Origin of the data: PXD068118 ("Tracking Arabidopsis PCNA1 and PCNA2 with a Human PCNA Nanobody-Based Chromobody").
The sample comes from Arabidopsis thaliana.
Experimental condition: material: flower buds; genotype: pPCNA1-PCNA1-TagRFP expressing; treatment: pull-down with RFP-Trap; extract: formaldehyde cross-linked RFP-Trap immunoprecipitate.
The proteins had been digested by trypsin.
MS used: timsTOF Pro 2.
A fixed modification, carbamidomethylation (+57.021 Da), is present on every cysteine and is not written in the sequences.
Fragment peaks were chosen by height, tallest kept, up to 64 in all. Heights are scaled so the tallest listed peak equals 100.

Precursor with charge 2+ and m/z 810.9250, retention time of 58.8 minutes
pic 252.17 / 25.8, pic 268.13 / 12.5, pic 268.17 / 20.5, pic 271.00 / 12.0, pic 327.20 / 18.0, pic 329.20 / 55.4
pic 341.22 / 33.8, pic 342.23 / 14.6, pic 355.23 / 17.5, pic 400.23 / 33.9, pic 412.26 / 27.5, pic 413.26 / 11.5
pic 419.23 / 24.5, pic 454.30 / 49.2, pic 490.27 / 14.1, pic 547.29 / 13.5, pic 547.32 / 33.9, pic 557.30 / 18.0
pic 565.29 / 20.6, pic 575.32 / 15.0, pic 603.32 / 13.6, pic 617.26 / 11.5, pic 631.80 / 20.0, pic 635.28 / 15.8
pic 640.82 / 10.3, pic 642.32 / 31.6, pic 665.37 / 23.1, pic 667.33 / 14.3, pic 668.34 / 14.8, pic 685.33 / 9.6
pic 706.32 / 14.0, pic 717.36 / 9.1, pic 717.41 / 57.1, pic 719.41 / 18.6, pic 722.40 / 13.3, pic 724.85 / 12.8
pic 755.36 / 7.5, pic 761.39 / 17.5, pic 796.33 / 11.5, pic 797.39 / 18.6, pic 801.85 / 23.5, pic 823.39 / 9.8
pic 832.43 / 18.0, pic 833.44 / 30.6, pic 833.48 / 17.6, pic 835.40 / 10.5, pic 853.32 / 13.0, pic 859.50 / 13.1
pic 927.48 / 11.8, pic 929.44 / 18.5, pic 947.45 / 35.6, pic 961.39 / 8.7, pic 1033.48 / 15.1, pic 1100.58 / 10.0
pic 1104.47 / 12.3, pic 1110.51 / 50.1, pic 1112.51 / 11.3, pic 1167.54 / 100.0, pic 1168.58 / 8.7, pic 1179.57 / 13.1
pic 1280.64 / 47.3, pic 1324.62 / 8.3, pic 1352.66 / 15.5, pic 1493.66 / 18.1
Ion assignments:
* 329.20 = y3
* 400.23 = y4
* 547.29 = y5
* 717.41 = y7
* 832.43 = y8
* 947.45 = y9
* 1110.51 = y10
* 1167.54 = y11
* 1280.64 = y12
* 640.82 = y12^2
* 761.39 = y15^2
* 341.22 = b4
* 454.30 = b5
* 929.44 = y9-18
* 631.80 = y12-18^2
* 667.33 = y13-18^2
* 252.17 = b3-18
* 355.23 = internal VAAL
Peptide candidates: {"VVAALGYDN[Deamidated]GIFAPGR": 0.99}
Mods: deamidation on N9
Calculated monoisotopic mass: 1619.8308 Da
Mass error: +2.9 ppm
Explained intensity: 46%
Cleavages seen: 10 of 15
Neutral mass: 1619.835 Da
Residues whose order the peaks leave open: V2-A4, G10-I11, P14-R16